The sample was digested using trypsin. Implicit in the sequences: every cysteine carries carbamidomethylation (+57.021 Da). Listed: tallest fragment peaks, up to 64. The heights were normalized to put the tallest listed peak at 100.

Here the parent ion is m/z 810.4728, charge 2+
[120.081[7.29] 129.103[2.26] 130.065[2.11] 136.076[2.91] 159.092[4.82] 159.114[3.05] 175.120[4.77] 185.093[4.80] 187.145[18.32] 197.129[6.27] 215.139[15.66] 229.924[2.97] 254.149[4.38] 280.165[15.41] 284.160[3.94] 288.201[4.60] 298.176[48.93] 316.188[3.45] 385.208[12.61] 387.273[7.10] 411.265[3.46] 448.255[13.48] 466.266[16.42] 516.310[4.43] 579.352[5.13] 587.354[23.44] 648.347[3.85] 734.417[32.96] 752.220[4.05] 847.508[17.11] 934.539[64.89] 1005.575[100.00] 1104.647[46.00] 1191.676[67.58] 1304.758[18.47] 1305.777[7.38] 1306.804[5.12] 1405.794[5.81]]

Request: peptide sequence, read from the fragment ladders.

For the precursor at m/z 810.4728 in charge state 2+, the neutral mass is 1618.931 Da.

Here is the y series, read from the C-terminus and starting from water plus a proton (19.018):
y1 175.120: +156.102 = R
y2 288.201: +113.081 = L/I
y3 387.273: +99.072 = V
y5 587.354: +200.081 = a gap consistent with A + E
y6 734.417: +147.063 = F
y7 847.508: +113.091 = L/I
y8 934.539: +87.031 = S
y9 1005.575: +71.036 = A
y11 1191.676: +186.101 = a gap consistent with S + V
y12 1304.758: +113.082 = L/I
Beyond the last y ion, up to the whole peptide (MH+): 315.18 = an unassigned stretch

Stepping through the b ions from the N-terminus, beginning from a proton (1.007):
b2 215.139: +214.132 = a gap consistent with L/I + T
b3 316.188: +101.049 = T
b5 516.310: +200.122 = a gap consistent with L/I + S, or T + V

b 516.310 plus y 1191.676 differs from the neutral mass plus two protons by 87.04 = S
b 516.310 plus y 1005.575 differs from the neutral mass plus two protons by 99.06 = V

That gives <214.132>TLSVASLF<200.081>VLR; these steps do not settle the rest. Read L as L or I.

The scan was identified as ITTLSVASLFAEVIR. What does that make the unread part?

- IT: calculated 214.132, observed 214.132
- AE: calculated 200.080, observed 200.081
The peptide's calculated mass is 1618.929 Da.

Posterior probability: 0.99
Fragment ions:
120.081 F immonium
175.120 y1
187.145 a2
197.129 b2-H2O
215.139 b2
288.201 y2
298.176 b3-H2O
316.188 b3
387.273 y3
411.265 b4-H2O
516.310 b5
587.354 y5
734.417 y6
847.508 y7
934.539 y8
1005.575 y9
1191.676 y11
1304.758 y12